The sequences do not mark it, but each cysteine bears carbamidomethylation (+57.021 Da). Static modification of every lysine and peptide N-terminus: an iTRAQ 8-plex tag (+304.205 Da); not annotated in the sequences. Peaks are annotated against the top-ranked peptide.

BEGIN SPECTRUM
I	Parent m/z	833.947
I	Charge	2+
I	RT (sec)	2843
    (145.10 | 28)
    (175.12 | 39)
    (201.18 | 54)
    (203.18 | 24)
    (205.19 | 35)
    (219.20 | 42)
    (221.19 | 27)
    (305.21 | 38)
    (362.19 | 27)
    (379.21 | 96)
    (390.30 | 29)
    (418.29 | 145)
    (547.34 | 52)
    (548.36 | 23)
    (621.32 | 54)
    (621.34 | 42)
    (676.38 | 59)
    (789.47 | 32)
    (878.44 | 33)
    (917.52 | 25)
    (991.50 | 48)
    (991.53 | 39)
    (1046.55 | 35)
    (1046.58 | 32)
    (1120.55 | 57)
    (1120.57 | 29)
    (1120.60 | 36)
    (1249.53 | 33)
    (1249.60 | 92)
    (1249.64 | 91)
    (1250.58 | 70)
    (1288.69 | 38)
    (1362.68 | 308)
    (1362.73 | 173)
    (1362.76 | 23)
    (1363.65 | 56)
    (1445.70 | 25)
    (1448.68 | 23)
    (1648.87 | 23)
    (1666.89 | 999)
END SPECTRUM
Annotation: 175.12: y1 | 379.21: y3 | 621.34: y5 | 878.44: y7 | 991.53: y8 | 1120.57: y9 | 1249.60: y10 | 418.29: b1 | 547.34: b2 | 676.38: b3 | 789.47: b4 | 917.52: b5 | 1046.55: b6 | 1288.69: b8 | 362.19: y3-NH3 | 390.30: a1 | 1666.89: p
Sequences that fit:
* LEELQELEFGR: 99%
Calculated mass: 1665.8881 Da; Matched intensity: 58%; Backbone bonds with an ion: 8 of 10; Protein's organism: Felis catus; Observed mass: 1665.879 Da; Order not shown by the fragments: L7-E8, F9-G10

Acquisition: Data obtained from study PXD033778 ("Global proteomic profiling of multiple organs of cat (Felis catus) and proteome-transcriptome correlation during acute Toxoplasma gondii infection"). The sample was prepared from Felis catus. Tissue lysed in urea/thiourea, trypsin digestion, 8-plex iTRAQ labelling, SCX into 20 fractions, nanoLC on C18, TripleTOF 5600 data-dependent acquisition. Protein digestion was performed with trypsin. Source instrument: TripleTOF 5600.